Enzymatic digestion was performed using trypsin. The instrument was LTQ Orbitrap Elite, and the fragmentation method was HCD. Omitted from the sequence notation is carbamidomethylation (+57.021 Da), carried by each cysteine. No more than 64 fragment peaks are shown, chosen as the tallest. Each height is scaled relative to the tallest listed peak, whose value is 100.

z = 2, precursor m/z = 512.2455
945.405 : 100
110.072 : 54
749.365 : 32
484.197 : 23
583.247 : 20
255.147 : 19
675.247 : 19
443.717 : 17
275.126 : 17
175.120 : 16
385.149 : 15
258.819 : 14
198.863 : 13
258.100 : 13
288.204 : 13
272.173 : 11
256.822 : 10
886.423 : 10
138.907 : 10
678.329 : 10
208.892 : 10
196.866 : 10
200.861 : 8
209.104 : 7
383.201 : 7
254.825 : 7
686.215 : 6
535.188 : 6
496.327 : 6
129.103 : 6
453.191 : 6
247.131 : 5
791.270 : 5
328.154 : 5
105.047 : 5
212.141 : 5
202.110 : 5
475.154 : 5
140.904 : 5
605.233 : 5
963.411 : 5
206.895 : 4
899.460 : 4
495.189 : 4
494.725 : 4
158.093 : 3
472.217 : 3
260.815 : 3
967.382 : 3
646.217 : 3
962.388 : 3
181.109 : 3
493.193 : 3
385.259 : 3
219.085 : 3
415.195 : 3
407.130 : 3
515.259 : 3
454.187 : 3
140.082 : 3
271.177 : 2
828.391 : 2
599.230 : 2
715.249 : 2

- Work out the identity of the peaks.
  175.120 y1 +R
288.204 y2 +I
678.329 y5 +CTE
749.365 y6 +A
886.423 y7 +H
443.717 y7(2+)
275.126 b2 +HH
158.093 y1-NH3
271.177 y2-NH3
328.154 b3-H2O
247.131 a2
110.072 immonium H

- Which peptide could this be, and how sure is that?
  HHACTEIR [99%]

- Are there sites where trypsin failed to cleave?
  No, none.